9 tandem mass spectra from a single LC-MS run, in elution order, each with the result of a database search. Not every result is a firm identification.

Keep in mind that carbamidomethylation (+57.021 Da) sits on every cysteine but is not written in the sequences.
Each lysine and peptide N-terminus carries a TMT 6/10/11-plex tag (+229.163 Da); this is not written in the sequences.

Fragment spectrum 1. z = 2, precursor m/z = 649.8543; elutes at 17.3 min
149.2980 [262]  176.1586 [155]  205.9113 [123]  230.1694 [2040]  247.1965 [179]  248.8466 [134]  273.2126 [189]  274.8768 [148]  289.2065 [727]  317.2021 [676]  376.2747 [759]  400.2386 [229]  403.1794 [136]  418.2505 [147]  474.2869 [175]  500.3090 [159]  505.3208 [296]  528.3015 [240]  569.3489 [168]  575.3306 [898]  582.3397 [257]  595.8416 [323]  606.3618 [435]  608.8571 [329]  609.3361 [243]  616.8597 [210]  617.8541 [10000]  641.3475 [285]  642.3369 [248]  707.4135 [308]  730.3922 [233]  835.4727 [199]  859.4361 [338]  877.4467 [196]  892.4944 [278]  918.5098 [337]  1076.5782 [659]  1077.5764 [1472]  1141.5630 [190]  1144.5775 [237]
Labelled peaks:
y1: 376.2747
y2: 505.3208
y3: 606.3618
y4: 707.4135
y5: 835.4727
b1: 317.2021
y6-CH4SO: 918.5098
b2-CH4SO: 400.2386
b3-CH4SO: 528.3015
b5-CH4SO: 730.3922
b6-CH4SO: 859.4361
a1: 289.2065
prec-CH4SO++: 617.8541
prec-NH3++: 641.3475
intact tag: 230.1694
First choice: SM[Oxidation]QTTEK
ID confidence: 0.90
Intensity explained: 69%

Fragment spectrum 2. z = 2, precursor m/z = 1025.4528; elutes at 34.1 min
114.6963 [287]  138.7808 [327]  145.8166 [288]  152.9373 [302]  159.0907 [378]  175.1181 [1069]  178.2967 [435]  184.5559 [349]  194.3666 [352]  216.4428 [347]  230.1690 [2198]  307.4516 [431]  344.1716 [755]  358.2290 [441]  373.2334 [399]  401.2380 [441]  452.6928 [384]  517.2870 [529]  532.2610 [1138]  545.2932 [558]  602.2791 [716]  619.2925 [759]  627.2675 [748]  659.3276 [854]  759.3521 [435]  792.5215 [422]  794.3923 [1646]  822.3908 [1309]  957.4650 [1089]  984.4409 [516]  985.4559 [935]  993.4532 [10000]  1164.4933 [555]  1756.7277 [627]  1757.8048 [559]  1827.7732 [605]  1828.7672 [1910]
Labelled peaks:
y1: 175.1181
y5: 532.2610
y6: 619.2925
b3: 401.2380
b5: 545.2932
b7: 659.3276
b8: 822.3908
b9: 985.4559
y2-NH3: 344.1716
y8-CH4SO: 759.3521
a3: 373.2334
a8: 794.3923
a9: 957.4650
prec-CH4SO++: 993.4532
immonium W: 159.0907
intact tag: 230.1690
First choice: GGGGSGGYYGQGGM[Oxidation]SGGGWR
ID confidence: 0.90
Intensity explained: 68%

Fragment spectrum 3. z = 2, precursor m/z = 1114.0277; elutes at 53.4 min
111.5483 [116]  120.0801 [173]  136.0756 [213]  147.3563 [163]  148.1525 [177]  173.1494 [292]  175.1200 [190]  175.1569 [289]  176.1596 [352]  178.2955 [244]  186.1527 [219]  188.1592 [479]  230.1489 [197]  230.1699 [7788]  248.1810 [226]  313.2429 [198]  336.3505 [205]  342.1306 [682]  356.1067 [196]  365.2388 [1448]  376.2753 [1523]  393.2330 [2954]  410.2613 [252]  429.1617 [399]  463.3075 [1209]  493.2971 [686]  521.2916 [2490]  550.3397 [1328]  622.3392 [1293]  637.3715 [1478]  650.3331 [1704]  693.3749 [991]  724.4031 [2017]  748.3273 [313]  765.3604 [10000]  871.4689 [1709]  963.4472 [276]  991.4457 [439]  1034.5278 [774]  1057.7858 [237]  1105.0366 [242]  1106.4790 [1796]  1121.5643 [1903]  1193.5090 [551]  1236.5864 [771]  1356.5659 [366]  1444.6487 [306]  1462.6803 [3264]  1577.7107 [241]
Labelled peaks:
y1: 376.2753
y2: 463.3075
y3: 550.3397
y4: 637.3715
y5: 724.4031
y6: 871.4689
y7: 1034.5278
y8: 1121.5643
y9: 1236.5864
y11: 1462.6803
y12: 1577.7107
b1: 393.2330
b2: 521.2916
b3: 650.3331
b4: 765.3604
b6: 991.4457
b7: 1106.4790
b8: 1193.5090
b9: 1356.5659
b4-NH3: 748.3273
a1: 365.2388
a2: 493.2971
a3: 622.3392
internal EDP: 342.1306
internal PEDS: 429.1617
immonium F: 120.0801
immonium Y: 136.0756
intact tag: 230.1699
First choice: YQEDPEDSYFSSSSK
ID confidence: 0.99
Intensity explained: 89%

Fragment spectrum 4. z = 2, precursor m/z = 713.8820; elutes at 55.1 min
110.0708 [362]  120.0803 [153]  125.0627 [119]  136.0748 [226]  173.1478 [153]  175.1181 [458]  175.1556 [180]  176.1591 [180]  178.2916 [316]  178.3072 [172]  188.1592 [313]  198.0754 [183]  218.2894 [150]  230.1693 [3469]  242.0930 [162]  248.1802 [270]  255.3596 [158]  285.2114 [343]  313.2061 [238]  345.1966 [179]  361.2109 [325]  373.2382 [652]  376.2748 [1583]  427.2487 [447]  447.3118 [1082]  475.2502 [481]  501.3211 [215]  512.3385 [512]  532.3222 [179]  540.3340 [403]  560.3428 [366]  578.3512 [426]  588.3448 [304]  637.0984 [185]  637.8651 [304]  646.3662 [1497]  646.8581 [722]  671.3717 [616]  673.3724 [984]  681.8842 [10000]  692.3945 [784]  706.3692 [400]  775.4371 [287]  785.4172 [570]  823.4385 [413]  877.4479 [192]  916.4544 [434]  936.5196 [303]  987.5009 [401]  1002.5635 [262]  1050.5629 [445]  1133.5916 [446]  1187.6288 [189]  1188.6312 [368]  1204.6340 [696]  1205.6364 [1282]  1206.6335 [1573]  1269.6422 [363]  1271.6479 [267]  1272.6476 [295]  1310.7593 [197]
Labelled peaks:
y1: 376.2748
y2: 447.3118
y3: 578.3512
y4: 692.3945
y5: 823.4385
y6: 936.5196
y7: 1050.5629
y3-H2O: 560.3428
b2-CH4SO: 427.2487
b3-CH4SO: 540.3340
b4-CH4SO: 671.3717
b5-CH4SO: 785.4172
b6-CH4SO: 916.4544
prec-CH4SO++: 681.8842
intact tag: 230.1693
First choice: M[Oxidation]NLMNMAK
ID confidence: 0.70
Could also be: MNLM[Oxidation]NMAK (0.20)
Same sequence; the site is what is uncertain.

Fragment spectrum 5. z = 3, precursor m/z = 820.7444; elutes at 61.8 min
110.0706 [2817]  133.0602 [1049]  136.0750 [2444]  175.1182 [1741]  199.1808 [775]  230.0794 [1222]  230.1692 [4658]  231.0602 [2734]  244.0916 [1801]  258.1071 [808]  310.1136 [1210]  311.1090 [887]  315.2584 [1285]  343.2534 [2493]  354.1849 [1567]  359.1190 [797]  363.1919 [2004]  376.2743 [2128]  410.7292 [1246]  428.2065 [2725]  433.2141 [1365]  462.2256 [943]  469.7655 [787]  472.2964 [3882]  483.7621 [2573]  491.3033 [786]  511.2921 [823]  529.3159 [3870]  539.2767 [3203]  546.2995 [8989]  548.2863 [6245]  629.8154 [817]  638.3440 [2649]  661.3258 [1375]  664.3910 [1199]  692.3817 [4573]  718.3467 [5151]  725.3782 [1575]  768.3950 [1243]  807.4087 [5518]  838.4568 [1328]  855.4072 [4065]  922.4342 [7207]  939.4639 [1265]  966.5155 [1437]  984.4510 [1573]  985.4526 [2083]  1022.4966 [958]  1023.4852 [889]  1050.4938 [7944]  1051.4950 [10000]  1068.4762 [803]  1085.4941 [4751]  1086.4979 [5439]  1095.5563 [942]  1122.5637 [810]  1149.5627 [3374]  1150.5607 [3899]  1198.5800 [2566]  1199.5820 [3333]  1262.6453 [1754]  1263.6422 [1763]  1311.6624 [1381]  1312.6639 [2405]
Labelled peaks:
y1: 175.1182
y4: 433.2141
y5: 546.2995
y6: 661.3258
y7: 718.3467
y8: 855.4072
y8++: 428.2065
y9: 984.4510
y10: 1085.4941
y11: 1198.5800
y12: 1311.6624
b1: 343.2534
b2: 472.2964
b3: 529.3159
b4: 692.3817
b5: 807.4087
b6: 922.4342
b7: 1050.4938
b8: 1149.5627
b9: 1262.6453
y10-NH3: 1068.4762
a1: 315.2584
a4: 664.3910
a7: 1022.4966
internal DD: 231.0602
internal DQ: 244.0916
internal HGD: 310.1136
internal DDQ: 359.1190
immonium H: 110.0706
immonium Y: 136.0750
intact tag: 230.1692
b7 13C: 1051.4950
y10 13C: 1086.4979
b8 13C: 1150.5607
y11 13C: 1199.5820
b9 13C: 1263.6422
First choice: IEGYDDQVLITEHGDLGNSR
ID confidence: 0.99
Intensity explained: 73%

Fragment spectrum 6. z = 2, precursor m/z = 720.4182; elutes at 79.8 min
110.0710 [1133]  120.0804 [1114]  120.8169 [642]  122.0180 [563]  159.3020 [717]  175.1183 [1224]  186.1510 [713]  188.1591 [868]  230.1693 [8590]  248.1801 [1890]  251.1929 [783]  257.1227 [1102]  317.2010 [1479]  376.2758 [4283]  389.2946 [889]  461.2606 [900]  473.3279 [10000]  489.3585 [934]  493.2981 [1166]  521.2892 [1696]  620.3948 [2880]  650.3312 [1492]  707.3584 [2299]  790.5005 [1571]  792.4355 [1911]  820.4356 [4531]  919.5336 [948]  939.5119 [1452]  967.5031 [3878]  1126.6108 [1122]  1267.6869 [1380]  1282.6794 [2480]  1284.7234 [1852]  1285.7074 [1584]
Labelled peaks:
y1: 376.2758
y2: 473.3279
y3: 620.3948
y5: 790.5005
y6: 919.5336
b1: 317.2010
b3: 521.2892
b4: 650.3312
b5: 707.3584
b6: 820.4356
b7: 967.5031
a3: 493.2981
a7: 939.5119
immonium F: 120.0804
intact tag: 230.1693
First choice: SGFEGLFPK
ID confidence: 0.99
Intensity explained: 68%

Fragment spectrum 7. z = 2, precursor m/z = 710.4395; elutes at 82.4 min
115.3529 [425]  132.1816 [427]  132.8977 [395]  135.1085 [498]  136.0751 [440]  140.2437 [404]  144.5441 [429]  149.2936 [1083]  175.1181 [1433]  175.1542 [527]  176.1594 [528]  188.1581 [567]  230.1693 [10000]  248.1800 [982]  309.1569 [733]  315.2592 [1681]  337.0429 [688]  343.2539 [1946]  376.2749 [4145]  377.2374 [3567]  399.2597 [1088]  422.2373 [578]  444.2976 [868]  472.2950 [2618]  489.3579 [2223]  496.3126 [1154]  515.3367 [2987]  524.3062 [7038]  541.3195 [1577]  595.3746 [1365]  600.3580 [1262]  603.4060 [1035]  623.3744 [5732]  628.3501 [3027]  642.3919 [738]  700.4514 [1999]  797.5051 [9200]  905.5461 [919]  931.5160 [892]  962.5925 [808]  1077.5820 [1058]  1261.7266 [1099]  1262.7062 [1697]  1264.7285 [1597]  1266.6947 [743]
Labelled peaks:
y1: 376.2749
y2: 489.3579
y3: 603.4060
y4: 700.4514
y5: 797.5051
y5++: 399.2597
b1: 377.2374
b2: 524.3062
b3: 623.3744
b6: 931.5160
a2: 496.3126
a3: 595.3746
internal PPN: 309.1569
internal PPNI: 422.2373
intact tag: 230.1693
First choice: FFVPPNIK
ID confidence: 0.99
Intensity explained: 60%

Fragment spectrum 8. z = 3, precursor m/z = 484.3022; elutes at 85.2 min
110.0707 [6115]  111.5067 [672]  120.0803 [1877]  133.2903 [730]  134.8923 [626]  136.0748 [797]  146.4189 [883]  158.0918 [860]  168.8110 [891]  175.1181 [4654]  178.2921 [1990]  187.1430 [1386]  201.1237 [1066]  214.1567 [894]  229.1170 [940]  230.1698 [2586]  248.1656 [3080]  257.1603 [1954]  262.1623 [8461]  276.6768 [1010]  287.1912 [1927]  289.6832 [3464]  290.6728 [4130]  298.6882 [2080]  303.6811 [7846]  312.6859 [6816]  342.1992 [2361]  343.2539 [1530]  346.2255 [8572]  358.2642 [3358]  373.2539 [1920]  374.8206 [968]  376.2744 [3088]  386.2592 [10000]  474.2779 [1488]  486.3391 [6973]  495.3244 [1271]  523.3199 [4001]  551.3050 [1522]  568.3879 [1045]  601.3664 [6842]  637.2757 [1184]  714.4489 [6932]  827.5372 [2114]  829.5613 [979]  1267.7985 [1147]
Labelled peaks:
y1: 175.1181
y3: 373.2539
y4: 486.3391
y5: 601.3664
y6: 714.4489
y7: 827.5372
b1: 287.1912
b2: 386.2592
b3: 523.3199
b3++: 262.1623
b4++: 312.6859
y1-NH3: 158.0918
y2-NH3: 257.1603
b4-H2O++: 303.6811
b7-H2O++: 474.2779
a2: 358.2642
a3: 495.3244
internal LD-CO: 201.1237
internal LD: 229.1170
internal LLD: 342.1992
immonium H: 110.0707
intact tag: 230.1698
First choice: GVHTLLDLVVR
ID confidence: 0.99
Intensity explained: 67%

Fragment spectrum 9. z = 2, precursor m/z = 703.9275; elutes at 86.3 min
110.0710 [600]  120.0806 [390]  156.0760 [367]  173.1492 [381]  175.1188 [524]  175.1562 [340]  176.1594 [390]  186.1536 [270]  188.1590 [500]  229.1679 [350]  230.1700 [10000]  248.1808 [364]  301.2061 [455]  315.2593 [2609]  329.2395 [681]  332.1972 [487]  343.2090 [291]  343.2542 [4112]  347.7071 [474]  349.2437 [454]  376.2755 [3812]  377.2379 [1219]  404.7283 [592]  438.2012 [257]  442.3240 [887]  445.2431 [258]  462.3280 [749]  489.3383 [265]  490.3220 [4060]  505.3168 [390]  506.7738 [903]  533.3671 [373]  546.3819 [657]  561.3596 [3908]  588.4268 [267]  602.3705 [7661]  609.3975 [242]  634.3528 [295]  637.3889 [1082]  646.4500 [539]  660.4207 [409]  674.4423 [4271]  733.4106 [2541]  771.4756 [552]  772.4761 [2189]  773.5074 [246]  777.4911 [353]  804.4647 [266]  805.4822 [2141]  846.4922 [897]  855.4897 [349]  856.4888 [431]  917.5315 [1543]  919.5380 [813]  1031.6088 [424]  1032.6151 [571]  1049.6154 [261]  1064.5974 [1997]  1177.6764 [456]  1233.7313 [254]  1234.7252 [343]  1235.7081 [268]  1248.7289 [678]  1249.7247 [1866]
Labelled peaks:
y1: 376.2755
y2: 505.3168
y3: 602.3705
y4: 733.4106
y5: 846.4922
y6: 917.5315
y7: 1064.5974
b1: 343.2542
b2: 490.3220
b3: 561.3596
b4: 674.4423
b5: 805.4822
a1: 315.2593
a2: 462.3280
a3: 533.3671
a4: 646.4500
a5: 777.4911
internal FAL: 332.1972
immonium F: 120.0806
intact tag: 230.1700
First choice: IFALMPEK
ID confidence: 0.99
Intensity explained: 69%

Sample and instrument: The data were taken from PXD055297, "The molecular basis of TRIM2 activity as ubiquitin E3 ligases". Organisms in this study: Homo sapiens and Mus musculus. The sample: method: TMT isobaric labelling, high pH reversed-phase fractionation, nanoLC-MS/MS DDA; fraction: fraction 7. The proteins were cleaved with trypsin. Fragmentation was done with HCD.